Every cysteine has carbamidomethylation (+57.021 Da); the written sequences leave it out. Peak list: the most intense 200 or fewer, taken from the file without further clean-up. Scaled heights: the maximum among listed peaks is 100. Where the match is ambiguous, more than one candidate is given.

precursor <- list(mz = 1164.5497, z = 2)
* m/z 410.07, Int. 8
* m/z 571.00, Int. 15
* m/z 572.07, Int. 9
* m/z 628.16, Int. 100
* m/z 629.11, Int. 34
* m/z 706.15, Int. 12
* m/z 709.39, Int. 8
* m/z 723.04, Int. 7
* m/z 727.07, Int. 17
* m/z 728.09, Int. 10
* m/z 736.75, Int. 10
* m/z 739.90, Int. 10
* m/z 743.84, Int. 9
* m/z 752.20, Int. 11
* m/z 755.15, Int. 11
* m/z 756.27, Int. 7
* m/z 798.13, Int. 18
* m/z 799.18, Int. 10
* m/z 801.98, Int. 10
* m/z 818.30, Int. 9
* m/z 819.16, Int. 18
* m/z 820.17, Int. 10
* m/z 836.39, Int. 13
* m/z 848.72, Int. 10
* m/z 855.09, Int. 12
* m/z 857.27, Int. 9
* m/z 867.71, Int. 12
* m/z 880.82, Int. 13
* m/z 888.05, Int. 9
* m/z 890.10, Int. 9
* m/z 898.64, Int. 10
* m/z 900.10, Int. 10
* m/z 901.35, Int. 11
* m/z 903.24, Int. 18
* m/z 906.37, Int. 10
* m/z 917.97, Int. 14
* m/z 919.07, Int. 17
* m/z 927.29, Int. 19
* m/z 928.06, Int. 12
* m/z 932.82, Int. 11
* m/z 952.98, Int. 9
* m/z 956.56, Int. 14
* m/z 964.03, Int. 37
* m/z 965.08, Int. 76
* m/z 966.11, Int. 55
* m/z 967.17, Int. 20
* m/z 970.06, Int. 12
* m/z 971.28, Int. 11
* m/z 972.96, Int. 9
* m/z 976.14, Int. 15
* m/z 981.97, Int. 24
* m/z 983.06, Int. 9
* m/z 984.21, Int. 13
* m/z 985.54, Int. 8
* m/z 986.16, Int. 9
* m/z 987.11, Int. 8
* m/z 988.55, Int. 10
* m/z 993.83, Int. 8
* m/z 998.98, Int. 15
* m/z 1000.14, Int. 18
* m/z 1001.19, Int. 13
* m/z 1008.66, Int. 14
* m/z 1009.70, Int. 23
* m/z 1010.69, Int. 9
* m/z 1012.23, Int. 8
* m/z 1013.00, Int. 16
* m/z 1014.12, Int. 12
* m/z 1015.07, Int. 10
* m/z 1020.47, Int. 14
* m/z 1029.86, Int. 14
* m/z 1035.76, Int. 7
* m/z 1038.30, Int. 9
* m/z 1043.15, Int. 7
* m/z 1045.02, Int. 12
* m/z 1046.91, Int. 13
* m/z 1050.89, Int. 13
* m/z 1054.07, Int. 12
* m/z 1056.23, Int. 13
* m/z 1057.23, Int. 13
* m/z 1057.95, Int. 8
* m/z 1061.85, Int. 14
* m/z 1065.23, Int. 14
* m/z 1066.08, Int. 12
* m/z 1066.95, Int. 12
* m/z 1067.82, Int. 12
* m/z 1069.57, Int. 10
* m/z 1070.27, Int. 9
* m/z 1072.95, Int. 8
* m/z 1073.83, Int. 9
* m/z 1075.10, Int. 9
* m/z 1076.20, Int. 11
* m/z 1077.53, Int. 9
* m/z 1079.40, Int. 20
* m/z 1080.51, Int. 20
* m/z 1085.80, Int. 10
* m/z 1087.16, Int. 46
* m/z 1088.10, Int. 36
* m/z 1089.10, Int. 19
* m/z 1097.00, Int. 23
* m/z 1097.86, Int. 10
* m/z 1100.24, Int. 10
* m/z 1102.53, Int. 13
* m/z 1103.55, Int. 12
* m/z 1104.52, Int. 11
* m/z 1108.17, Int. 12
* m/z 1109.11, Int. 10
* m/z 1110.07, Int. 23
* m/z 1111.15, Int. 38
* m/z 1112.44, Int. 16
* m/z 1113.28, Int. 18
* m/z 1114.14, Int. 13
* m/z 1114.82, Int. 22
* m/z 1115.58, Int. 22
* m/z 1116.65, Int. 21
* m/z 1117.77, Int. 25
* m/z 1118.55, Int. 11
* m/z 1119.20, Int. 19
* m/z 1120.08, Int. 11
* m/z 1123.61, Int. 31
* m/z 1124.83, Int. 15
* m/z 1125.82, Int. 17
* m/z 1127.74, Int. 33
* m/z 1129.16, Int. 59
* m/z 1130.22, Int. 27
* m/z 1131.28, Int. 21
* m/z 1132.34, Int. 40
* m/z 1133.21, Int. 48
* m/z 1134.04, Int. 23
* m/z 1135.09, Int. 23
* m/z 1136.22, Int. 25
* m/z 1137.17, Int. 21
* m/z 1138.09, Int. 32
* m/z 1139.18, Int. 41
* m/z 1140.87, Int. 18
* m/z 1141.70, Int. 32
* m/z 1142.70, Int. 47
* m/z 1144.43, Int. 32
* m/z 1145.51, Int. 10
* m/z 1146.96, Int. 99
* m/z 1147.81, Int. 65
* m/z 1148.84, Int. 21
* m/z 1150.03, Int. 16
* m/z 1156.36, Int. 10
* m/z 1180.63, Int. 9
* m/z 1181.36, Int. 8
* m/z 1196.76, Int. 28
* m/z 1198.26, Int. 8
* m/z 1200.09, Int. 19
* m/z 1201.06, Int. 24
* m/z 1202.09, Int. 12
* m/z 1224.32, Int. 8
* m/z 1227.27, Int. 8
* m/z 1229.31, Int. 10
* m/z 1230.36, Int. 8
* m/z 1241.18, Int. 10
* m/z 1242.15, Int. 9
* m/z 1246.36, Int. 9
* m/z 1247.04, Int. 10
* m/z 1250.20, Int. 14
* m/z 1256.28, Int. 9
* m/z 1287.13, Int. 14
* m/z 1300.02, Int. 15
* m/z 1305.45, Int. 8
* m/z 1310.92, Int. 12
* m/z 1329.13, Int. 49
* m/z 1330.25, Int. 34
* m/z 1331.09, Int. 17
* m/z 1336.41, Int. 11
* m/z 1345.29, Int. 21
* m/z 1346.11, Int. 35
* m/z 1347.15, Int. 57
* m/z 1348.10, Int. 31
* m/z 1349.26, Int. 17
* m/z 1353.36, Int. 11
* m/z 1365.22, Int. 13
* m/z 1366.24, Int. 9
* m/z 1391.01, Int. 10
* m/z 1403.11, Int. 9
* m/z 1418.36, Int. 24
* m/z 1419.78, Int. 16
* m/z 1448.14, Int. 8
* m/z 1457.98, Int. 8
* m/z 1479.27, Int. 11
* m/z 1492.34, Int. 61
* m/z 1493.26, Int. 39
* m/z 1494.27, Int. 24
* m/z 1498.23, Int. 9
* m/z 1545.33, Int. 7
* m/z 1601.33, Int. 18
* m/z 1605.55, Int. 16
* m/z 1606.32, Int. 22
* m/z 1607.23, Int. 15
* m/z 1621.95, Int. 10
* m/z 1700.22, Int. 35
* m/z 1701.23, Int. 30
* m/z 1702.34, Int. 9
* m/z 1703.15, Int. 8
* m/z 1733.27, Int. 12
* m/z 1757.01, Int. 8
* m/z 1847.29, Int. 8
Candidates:
  YM[Oxidation]VANQLYELCEAVGPEPTK (99%)
Mods: oxidation on M2 | Monoisotopic mass: 2327.0814 Da | Precursor error: +1.5 ppm | Intensity explained: 16% | Backbone bonds with an ion: 9 of 19 | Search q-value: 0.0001 | Observed mass: 2327.085 Da
Peak assignments: b3 = 410.07, y5 = 571.00, y6 = 628.16, y6 M+1 = 629.11, b6 = 723.04, y7 = 727.07, y7 M+1 = 728.09, y8 = 798.13, y8 M+1 = 799.18, b7-NH3 = 819.16, b7-NH3 M+1 = 820.17, y9 = 927.29, y10 = 1087.16, y10 M+1 = 1088.10, a9 = 1100.24, b9-NH3 = 1111.15, b10-NH3 = 1224.32, b10 = 1241.18, b10 M+1 = 1242.15, y13 = 1492.34, y13 M+1 = 1493.26, b13 = 1601.33, y14 = 1605.55

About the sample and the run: Protease: trypsin. Fragmented using CID. Expect fragment mass errors of up to 0.5 m/z.